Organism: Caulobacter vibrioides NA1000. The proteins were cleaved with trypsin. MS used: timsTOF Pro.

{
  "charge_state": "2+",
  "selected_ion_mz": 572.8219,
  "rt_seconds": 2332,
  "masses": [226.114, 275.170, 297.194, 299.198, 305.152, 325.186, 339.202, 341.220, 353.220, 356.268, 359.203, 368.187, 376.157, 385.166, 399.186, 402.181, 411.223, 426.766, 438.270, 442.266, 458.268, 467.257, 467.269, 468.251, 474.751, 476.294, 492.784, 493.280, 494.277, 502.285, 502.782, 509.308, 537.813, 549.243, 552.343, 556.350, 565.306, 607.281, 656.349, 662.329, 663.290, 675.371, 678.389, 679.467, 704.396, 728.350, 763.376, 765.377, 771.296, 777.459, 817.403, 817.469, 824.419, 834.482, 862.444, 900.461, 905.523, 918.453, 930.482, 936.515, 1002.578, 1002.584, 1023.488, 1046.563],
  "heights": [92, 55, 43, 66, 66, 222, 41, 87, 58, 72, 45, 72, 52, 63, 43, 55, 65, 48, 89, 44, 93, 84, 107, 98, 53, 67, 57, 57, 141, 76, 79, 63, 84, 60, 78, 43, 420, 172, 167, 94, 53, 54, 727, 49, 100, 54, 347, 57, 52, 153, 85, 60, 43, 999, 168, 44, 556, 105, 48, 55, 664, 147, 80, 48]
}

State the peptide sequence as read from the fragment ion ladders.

Precursor record: m/z 572.8219 | charge 2+ | neutral mass 1143.629 Da.

y series, read from the C-terminus, starting from water plus a proton (19.018):
y? 494.277: +475.259 = an open gap
y? 565.306: +71.029 = A
y? 678.389: +113.083 = L/I
y? 777.459: +99.070 = V
y? 834.482: +57.023 = G
y? 905.523: +71.041 = A
y? 1002.578: +97.055 = P
MH+ - last y ion: 142.06 = a mass that would fit A + A

b ladder from the N-terminus, baseline proton = 1.007:
b? 368.187: +367.180 = an open gap
b? 467.257: +99.070 = V

These steps get as far as (142.06 Da)PAGVLA(475.259 Da), leaving the gaps open. Each L may be isoleucine.

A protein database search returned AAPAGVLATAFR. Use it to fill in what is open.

AA weighs 142.074, for the gap of 142.06.
TAFR weighs 475.254, for the gap of 475.259.
Total: 1143.640 Da calculated, 1143.629 Da from the precursor.

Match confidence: secure
Identified fragments:
  834.482 y8
  678.389 y6
  1002.578 y10
  905.523 y9
  565.306 y5
  325.186 internal PAGV
  777.459 y7
  494.277 y4
  438.270 internal PAGVL
  341.220 internal AGVL
  467.257 b6
  368.187 b5
  509.308 internal PAGVLA
  817.469 y8-NH3
  492.784 y10-H2O++
  493.280 y10-NH3++